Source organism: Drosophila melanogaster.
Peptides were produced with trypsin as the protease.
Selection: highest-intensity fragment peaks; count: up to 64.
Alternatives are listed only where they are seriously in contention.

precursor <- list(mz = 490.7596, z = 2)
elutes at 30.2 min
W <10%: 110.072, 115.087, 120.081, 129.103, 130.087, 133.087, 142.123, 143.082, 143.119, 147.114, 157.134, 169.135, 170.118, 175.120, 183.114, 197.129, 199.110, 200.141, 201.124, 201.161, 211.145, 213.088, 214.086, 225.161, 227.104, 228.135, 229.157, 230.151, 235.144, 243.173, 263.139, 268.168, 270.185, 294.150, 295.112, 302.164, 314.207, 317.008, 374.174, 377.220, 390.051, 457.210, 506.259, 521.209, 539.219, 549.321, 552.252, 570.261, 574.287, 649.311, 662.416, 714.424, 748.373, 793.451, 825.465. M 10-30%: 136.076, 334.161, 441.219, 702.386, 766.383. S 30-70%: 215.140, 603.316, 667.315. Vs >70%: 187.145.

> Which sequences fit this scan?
{"TIVPEFM[Oxidation]K": "very strong, 99%"}

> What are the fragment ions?
y1 = 147.114 | y2 = 294.150 | y3 = 441.219 | y4 = 570.261 | y5 = 667.315 | y5^2+ = 334.161 | y6 = 766.383 | b2 = 215.140 | b3 = 314.207 | y1-H2O = 129.103 | y1-NH3 = 130.087 | y2-CH4SO = 230.151 | y3-CH4SO = 377.220 | y4-H2O = 552.252 | y5-CH4SO = 603.316 | y5-H2O = 649.311 | y5-CH4SO^2+ = 302.164 | y6-CH4SO = 702.386 | y6-H2O = 748.373 | b2-H2O = 197.129 | a2 = 187.145 | int(PE-CO) = 199.110 | int(PE) = 227.104 | int(FM[Oxidation]) = 295.112 | int(PEF) = 374.174 | int(PEFM[Oxidation]) = 521.209 | immonium F = 120.081

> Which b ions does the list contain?
b2 and b3.

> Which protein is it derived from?
Protein argonaute-2 (AGO2, Q9VUQ5), residues 1200 to 1207; number of other genes with the same peptide: 1.

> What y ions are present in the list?
y1, y2, y3, y4, y5 and y6.